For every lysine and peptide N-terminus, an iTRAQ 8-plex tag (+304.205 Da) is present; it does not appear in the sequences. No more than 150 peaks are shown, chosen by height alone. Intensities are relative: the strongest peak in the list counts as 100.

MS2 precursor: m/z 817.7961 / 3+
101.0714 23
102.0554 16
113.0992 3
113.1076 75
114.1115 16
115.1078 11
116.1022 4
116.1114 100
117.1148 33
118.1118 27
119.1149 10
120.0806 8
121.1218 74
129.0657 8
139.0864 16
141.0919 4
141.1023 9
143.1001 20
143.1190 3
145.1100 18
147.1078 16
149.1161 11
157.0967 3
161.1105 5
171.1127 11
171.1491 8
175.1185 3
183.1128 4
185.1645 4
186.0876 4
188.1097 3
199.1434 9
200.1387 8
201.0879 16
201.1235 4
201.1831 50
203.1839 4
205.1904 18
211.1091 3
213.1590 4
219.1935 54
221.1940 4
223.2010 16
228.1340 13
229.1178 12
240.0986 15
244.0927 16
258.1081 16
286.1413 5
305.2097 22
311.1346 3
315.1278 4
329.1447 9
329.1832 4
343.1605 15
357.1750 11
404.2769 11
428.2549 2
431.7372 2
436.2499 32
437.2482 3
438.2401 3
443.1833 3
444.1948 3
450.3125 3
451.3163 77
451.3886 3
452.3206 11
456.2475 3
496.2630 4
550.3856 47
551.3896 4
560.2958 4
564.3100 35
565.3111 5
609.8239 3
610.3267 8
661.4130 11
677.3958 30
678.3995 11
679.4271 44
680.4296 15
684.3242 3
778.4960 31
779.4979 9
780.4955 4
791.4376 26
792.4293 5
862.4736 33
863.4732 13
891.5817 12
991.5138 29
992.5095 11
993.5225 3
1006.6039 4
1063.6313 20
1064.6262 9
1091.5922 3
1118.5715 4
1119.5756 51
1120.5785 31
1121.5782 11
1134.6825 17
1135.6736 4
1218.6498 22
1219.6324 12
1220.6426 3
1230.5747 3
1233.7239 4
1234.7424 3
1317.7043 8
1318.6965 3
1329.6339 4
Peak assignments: y1 451.32 | y2 550.39 | y3 679.43 | y4 778.50 | y5 891.58 | y6 1006.60 | y7 1063.63 | y9 1233.72 | b1 436.25 | b2 564.31 | b3 677.40 | b4 791.44 | b5 862.47 | b6 991.51 | b7 1119.58 | b8 1218.65 | b9 1317.70 | y3-H2O 661.41 | internal AG 129.07 | internal VA-CO 143.12 | internal VA 171.11 | internal VV-CO 171.15 | internal LV-CO 185.16 | internal NA 186.09 | internal VV 199.14 | internal IN-CO 200.14 | internal AE 201.09 | internal DL-CO 201.12 | internal LV 213.16 | internal IN 228.13 | internal DL 229.12 | internal EQ-H2O 240.10 | internal AGD 244.09 | internal EQ 258.11 | internal GDL 286.14 | internal AEQ-H2O 311.13 | internal NAE 315.13 | internal AEQ 329.14 | internal VAGD 343.16 | internal EQV 357.18 | internal EQVV 456.25 | Q immonium 101.07 | E immonium 102.06 | intact tag 305.21 | reporter ion 113.11 | reporter ion 114.11 | reporter ion 115.11 | reporter ion 116.10 | reporter ion 116.11 | reporter ion 117.11 | reporter ion 118.11 | reporter ion 119.11 | reporter ion 121.12 | y1 iso1 452.32 | y2 iso1 551.39 | b2 iso1 565.31 | b3 iso1 678.40 | y3 iso1 680.43 | y4 iso1 779.50 | y4 iso2 780.50 | b5 iso1 863.47 | b6 iso1 992.51 | y7 iso1 1064.63 | b7 iso1 1120.58 | b7 iso2 1121.58 | b9 iso1 1318.70
Top candidate: MQINAEQVVAGDLVEVK 99%
Mods: only the fixed ones
Calculated monoisotopic mass: 2450.3664 Da
Precursor error: +0.0 ppm
Backbone bonds with an ion: 16 of 16
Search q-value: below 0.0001
Measured neutral mass: 2450.366 Da
Residues whose order the peaks leave open: none

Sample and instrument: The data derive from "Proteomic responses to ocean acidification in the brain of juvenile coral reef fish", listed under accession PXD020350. In terms of species, the sample is from Acanthochromis polyacanthus. Recorded for this sample: material: whole brain; time: juvenile, 5 weeks old; extract: protein, tryptic peptides, SCX fractionated; mixed channels: control and elevated CO2 (short-term, long-term, inter-generational) for sensitive and tolerant parental phenotypes. Peptides were generated by digestion with trypsin. Instrument used: Q Exactive HF.